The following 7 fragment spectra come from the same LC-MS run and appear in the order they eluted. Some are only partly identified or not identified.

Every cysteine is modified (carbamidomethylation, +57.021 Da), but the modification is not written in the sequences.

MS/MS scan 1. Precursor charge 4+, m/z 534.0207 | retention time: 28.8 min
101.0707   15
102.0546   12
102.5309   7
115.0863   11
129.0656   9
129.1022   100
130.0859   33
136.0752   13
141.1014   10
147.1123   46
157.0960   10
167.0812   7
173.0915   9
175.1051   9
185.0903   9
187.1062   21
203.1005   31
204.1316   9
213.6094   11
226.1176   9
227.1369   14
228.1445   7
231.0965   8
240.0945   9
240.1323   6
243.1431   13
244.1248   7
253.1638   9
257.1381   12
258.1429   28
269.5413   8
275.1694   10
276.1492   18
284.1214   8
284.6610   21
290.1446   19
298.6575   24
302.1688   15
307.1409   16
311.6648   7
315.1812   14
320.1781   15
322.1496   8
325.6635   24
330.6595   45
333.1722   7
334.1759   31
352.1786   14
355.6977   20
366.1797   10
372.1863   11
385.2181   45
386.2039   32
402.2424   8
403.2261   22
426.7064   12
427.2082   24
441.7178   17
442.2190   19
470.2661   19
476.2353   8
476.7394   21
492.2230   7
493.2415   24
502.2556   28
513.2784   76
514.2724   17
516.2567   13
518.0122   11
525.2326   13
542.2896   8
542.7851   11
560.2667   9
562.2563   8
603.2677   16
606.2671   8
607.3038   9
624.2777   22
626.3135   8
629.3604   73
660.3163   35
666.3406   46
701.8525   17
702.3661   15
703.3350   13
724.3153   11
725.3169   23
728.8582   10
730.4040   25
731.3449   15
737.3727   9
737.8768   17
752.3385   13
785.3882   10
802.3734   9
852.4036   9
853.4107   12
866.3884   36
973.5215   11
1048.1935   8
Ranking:
1) IRDQM[+15.9949]AATEQDKTP[+15.9949]LQQK (prob. 0.75)
Measured neutral mass: 2132.054 Da
Ion assignments: 129.1022 is y1-H2O, 513.2784 is b4, 629.3604 is y5, 147.1123 is y1, 666.3406 is y11++, 330.6595 is b5++, 385.2181 is b3, 660.3163 is b5, 130.0859 is y1-NH3, 386.2039 is y3-NH3, 258.1429 is y2-NH3, 730.4040 is y6, 403.2261 is y3, 701.8525 is y12++, 731.3449 is b6, 101.0707 is Imm-Q, 315.1812 is y5++, 102.0546 is Imm-E, 257.1381 is b4++, 973.5215 is y8, 372.1863 is int QDK, 542.7851 is y9-NH3++, 366.1797 is b6++, 728.8582 is y13-NH3++, 275.1694 is y2, 802.3734 is b7, 253.1638 is b2-NH3, 737.3727 is y13++, 607.3038 is y10-NH3++, 322.1496 is b5-NH3++, 542.2896 is y9-H2O++

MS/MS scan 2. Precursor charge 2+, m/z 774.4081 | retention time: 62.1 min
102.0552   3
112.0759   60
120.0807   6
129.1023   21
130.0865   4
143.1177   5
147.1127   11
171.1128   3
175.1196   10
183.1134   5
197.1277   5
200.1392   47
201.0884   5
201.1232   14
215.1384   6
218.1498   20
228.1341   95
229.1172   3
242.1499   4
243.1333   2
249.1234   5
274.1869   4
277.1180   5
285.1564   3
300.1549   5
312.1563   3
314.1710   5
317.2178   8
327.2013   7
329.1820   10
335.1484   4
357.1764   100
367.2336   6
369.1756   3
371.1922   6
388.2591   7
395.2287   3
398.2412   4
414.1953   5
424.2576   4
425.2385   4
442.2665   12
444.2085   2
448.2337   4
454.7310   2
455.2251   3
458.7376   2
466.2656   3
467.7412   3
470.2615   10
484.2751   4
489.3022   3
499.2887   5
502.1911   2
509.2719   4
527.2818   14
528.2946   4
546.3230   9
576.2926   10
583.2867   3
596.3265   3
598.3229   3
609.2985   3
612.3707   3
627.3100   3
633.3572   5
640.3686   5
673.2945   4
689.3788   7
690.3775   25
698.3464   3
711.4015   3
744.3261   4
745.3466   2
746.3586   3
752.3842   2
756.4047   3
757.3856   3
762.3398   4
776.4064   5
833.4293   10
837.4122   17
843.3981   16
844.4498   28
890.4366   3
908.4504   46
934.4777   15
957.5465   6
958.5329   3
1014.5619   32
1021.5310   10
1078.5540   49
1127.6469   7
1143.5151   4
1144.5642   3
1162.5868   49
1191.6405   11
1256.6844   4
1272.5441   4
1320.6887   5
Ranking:
1) K[+27.9949]AEIGIAM[+15.9949]GSGTAVAK (prob. 0.90)
Intensity explained: 67%
Measured neutral mass: 1546.802 Da
Ion assignments: 357.1764 is b3, 228.1341 is b2, 1078.5540 is y12, 200.1392 is a2, 908.4504 is y10, 1014.5619 is y12-CH4SO, 844.4498 is y10-CH4SO, 690.3775 is y8, 129.1023 is a1, 218.1498 is y2, 837.4122 is y9, 527.2818 is b5, 201.1232 is y2-NH3, 442.2665 is a4, 1191.6405 is y13, 147.1127 is y1, 1021.5310 is y11, 329.1820 is a3, 470.2615 is b4, 546.3230 is y6, 317.2178 is y3, 388.2591 is y4, 1127.6469 is y13-CH4SO, 371.1922 is int AEIG, 215.1384 is int EI-CO, 633.3572 is y7, 314.1710 is int AEI, 499.2887 is a5, 300.1549 is int EIG, 143.1177 is int IG-CO, 1320.6887 is y14, 640.3686 is b6, 201.0884 is int AE, 1256.6844 is y14-CH4SO, 130.0865 is y1-NH3, 242.1499 is int GIA, 509.2719 is b5-H2O, 171.1128 is int IG, 102.0552 is Imm-E, 596.3265 is y13++, 711.4015 is b7, 612.3707 is a6, 890.4366 is y10-H2O, 489.3022 is y5, 243.1333 is int EI, 454.7310 is y10++

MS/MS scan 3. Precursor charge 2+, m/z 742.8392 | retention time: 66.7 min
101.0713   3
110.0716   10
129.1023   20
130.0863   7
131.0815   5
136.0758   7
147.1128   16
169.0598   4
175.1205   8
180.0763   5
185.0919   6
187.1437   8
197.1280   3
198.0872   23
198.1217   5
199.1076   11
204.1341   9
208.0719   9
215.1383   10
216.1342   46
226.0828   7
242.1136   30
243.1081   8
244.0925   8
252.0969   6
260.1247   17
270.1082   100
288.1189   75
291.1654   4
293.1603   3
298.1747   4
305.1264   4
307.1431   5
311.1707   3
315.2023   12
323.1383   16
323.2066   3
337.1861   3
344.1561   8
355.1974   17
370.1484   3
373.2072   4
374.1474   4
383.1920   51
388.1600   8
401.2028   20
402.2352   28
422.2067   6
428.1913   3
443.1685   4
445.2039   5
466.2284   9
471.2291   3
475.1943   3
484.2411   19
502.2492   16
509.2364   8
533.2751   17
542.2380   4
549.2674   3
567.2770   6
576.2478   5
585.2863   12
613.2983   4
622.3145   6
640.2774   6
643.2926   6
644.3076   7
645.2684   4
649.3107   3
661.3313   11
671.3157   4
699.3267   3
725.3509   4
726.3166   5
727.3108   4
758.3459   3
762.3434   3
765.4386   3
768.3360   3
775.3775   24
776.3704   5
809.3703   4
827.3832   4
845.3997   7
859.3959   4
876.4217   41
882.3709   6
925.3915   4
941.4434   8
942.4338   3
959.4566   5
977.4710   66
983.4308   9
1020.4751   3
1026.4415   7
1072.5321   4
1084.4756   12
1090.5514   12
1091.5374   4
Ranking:
1) [+27.9949]-TGTLTTNQM[+15.9949]SVCK (prob. 0.90)
Intensity explained: 39%
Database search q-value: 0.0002
Measured neutral mass: 1483.664 Da
Ion assignments: 270.1082 is b3-H2O, 288.1189 is b3, 383.1920 is b4-H2O, 129.1023 is y1-H2O, 401.2028 is b4, 484.2411 is b5-H2O, 260.1247 is a3, 147.1128 is y1, 502.2492 is b5, 585.2863 is b6-H2O, 1084.4756 is y9, 983.4308 is y8, 344.1561 is int TNQ, 845.3997 is b8, 130.0863 is y1-NH3, 640.2774 is y5, 307.1431 is y2, 445.2039 is int TTNQ, 373.2072 is a4, 827.3832 is b8-H2O, 169.0598 is b2-H2O, 768.3360 is y6, 699.3267 is b7-H2O, 1020.4751 is y9-CH4SO, 101.0713 is Imm-Q

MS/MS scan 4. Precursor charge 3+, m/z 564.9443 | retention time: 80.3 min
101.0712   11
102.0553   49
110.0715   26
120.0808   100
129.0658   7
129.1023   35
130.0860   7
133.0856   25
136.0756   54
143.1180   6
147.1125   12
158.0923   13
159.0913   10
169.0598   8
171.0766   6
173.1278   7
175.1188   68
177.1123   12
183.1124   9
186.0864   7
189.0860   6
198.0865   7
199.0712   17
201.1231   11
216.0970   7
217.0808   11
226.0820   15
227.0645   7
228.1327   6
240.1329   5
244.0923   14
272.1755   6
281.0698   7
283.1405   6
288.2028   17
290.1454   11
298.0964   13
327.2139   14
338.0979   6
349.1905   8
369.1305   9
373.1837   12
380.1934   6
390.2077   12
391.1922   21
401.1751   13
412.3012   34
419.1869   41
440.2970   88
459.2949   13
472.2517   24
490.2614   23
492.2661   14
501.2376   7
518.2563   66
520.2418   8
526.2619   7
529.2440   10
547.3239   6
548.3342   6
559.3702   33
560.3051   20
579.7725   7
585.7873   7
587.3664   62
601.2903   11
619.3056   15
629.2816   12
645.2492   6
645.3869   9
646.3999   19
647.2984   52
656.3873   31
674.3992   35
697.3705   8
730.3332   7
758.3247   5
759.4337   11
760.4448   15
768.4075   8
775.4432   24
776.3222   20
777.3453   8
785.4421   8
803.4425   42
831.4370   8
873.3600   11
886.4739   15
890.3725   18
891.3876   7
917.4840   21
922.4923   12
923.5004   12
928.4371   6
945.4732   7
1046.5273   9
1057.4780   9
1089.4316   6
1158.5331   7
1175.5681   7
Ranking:
1) RIGIFSENEEVT[+27.9949]DR (prob. 0.85)
Intensity explained: 55%
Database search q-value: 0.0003
Measured neutral mass: 1691.811 Da
Ion assignments: 120.0808 is Imm-F, 440.2970 is b4, 175.1188 is y1, 518.2563 is y4, 587.3664 is b5, 647.2984 is y5, 102.0553 is Imm-E, 803.4425 is b7, 419.1869 is y3, 674.3992 is b6, 412.3012 is a4, 559.3702 is a5, 656.3873 is b6-H2O, 775.4432 is a7, 917.4840 is b8, 646.3999 is a6, 199.0712 is int SE-H2O, 226.0820 is int EN-H2O, 244.0923 is int EN, 327.2139 is b3, 401.1751 is y3-H2O, 158.0923 is y1-NH3, 873.3600 is y7-NH3, 290.1454 is y2, 217.0808 is int SE, 1046.5273 is b9, 579.7725 is b10-NH3++, 1158.5331 is b10-NH3, 1175.5681 is b10, 216.0970 is int EN-CO, 189.0860 is int SE-CO, 1089.4316 is y9-NH3, 758.3247 is y6-H2O

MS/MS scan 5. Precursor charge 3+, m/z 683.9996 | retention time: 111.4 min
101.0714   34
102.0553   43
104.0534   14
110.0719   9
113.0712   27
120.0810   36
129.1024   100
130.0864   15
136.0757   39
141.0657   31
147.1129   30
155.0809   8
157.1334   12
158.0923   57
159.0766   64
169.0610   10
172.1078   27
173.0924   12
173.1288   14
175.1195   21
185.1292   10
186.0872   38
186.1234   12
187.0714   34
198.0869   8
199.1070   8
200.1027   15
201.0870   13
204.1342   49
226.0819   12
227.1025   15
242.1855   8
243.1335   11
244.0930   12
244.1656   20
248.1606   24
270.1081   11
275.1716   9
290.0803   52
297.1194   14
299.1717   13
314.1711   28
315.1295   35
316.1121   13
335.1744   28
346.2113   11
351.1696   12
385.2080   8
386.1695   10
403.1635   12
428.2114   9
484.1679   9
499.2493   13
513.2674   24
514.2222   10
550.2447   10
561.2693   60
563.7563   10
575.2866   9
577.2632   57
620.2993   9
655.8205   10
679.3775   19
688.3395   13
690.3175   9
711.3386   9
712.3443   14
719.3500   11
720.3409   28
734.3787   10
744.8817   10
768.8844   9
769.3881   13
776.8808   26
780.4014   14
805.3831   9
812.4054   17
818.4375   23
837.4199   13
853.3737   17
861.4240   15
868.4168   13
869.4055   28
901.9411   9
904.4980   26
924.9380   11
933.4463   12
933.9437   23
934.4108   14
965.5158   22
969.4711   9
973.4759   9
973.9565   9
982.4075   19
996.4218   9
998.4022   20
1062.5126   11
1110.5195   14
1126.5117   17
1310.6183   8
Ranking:
1) NAE[+14.0157]NAIEALKEYEPEMGK (prob. 0.60)
Measured neutral mass: 2048.977 Da
Ion assignments: 129.1024 is y1-H2O, 561.2693 is y5, 158.0923 is a2, 204.1342 is y2, 102.0553 is Imm-E, 136.0757 is Imm-Y, 186.0872 is b2, 147.1129 is y1, 335.1744 is y3, 314.1711 is int AIE, 853.3737 is y7, 861.4240 is y15++, 130.0864 is y1-NH3, 1110.5195 is y9, 712.3443 is y12++, 104.0534 is Imm-M, 299.1717 is int NAI, 769.3881 is y13++ 13C, 186.1234 is y2-H2O, 169.0610 is b2-NH3, 514.2222 is b5, 428.2114 is int NAIE, 690.3175 is y6, 768.8844 is y13++, 385.2080 is int AIEA

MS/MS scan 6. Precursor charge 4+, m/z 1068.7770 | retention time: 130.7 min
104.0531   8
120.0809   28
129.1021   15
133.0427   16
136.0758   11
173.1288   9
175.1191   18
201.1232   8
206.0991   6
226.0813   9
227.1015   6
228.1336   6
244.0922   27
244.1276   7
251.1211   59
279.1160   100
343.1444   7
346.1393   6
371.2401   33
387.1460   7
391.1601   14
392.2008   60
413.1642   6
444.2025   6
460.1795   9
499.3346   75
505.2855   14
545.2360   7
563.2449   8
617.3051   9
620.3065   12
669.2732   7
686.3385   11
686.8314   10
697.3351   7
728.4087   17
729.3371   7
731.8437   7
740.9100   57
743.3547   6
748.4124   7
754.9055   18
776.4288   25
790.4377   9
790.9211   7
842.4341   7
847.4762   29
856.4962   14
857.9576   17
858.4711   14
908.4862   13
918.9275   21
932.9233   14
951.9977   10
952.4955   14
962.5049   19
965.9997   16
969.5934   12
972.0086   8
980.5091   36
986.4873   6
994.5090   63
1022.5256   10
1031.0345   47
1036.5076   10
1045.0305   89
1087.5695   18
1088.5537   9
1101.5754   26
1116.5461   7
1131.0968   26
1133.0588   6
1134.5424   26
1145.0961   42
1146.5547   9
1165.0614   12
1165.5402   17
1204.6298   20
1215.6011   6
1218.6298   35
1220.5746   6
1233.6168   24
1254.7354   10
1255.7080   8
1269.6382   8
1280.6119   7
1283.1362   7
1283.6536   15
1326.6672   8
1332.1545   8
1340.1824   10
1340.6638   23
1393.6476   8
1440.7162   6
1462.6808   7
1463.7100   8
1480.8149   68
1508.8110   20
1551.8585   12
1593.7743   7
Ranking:
1) MFIIDKVDGDVCSLNEFSITGS[+27.9949]TYAPEGEVLKNDKPVR (prob. 0.55)
2) MFIIDKVDGDVCSLNEFSIT[+27.9949]GSTYAPEGEVLKNDKPVR (prob. 0.15)
3) MFIIDKVDGDVCSLNEFS[+27.9949]ITGSTYAPEGEVLKNDKPVR (prob. 0.10)
Measured neutral mass: 4271.079 Da
Ion assignments, taking the likeliest candidate: 279.1160 is b2, 1045.0305 is y19++, 499.3346 is y4, 1480.8149 is y13, 994.5090 is y18++, 392.2008 is b3, 251.1211 is a2, 740.9100 is y13++, 1145.0961 is y21++, 1218.6298 is y22++, 371.2401 is y3, 847.4762 is b7, 120.0809 is Imm-F, 244.0922 is int NE, 1134.5424 is b10, 1101.5754 is y20++, 776.4288 is y14++, 1233.6168 is b11, 918.9275 is b16++, 962.5049 is b8, 175.1191 is y1, 728.4087 is y6, 857.9576 is y15++, 133.0427 is Imm-C(cam), 965.9997 is y17++, 391.1601 is int NEF, 856.4962 is y7, 505.2855 is b4, 908.4862 is y16++, 969.5934 is y8, 620.3065 is b5, 1551.8585 is y14, 136.0758 is Imm-Y, 1340.1824 is y24++, 1254.7354 is y11, 1036.5076 is y19-NH3++, 173.1288 is int SL-CO, 226.0813 is int NE-H2O, 617.3051 is b11++, 201.1232 is int SL, 1393.6476 is b12, 104.0531 is Imm-M, 1593.7743 is b14, 1462.6808 is b13-H2O, 748.4124 is b6, 244.1276 is int DK, 1116.5461 is b10-H2O, 731.8437 is b13-H2O++, 697.3351 is b12++, 1283.1362 is y23++, 1220.5746 is b22-NH3++, 413.1642 is int PEGE, 1215.6011 is b11-H2O, 228.1336 is int LN, 227.1015 is int PE

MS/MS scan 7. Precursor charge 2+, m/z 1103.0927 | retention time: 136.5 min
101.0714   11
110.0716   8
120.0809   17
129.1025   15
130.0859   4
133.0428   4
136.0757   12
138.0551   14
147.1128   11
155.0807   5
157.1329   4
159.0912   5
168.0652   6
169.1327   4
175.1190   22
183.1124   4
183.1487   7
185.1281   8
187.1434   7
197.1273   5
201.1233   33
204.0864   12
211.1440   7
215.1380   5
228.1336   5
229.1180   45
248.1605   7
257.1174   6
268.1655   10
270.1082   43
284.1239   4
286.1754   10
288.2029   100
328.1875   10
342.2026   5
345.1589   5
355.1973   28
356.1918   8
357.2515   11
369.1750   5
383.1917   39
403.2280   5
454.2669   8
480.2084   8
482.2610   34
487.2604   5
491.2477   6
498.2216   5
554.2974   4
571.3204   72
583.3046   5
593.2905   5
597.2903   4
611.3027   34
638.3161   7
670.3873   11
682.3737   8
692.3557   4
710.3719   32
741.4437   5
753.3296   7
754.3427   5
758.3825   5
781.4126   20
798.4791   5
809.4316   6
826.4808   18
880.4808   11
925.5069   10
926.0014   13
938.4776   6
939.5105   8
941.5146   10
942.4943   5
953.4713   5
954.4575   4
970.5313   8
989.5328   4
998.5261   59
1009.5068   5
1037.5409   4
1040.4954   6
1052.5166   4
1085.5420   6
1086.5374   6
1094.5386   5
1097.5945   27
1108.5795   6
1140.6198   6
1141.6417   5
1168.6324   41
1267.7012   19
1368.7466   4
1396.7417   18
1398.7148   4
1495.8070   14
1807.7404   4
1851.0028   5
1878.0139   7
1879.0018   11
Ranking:
1) DIVPGDIVEVAVGDK[+27.9949]VPADIR (prob. 0.45)
2) DIVPGDIVEVAVGDK[+27.9949]VPADLR (prob. 0.45)
Measured neutral mass: 2204.171 Da
Ion assignments, taking the likeliest candidate: 288.2029 is y2, 571.3204 is y5, 998.5261 is y9, 229.1180 is b2, 270.1082 is int PGD, 1168.6324 is y11, 383.1917 is int PGDI, 611.3027 is int PGDIVE, 482.2610 is b5, 201.1233 is a2, 710.3719 is b7, 1097.5945 is y10, 175.1190 is y1, 1267.7012 is y12, 826.4808 is y7, 1396.7417 is y13, 1495.8070 is y14, 1879.0018 is y18 13C, 670.3873 is y6, 268.1655 is int VPA, 328.1875 is b3, 941.5146 is y8, 939.5105 is y18++, 454.2669 is a5, 682.3737 is a7, 1878.0139 is y18, 938.4776 is b9, 809.4316 is b8, 1108.5795 is b11, 342.2026 is int IVE, 228.1336 is int AVG, 197.1273 is int VP, 155.0807 is int PG, 369.1750 is int VPGD, 403.2280 is y3, 597.2903 is b6, 554.2974 is y5-NH3, 169.1327 is int VP-CO, 1037.5409 is b10, 692.3557 is b7-H2O, 284.1239 is int PAD

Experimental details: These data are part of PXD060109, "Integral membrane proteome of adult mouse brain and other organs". The sample was prepared from Mus musculus. Sample details: genotype: wild type; material: skeletal muscle; extract: integral membrane fraction (carbonate-extracted); time: adult. The proteins had been digested by trypsin.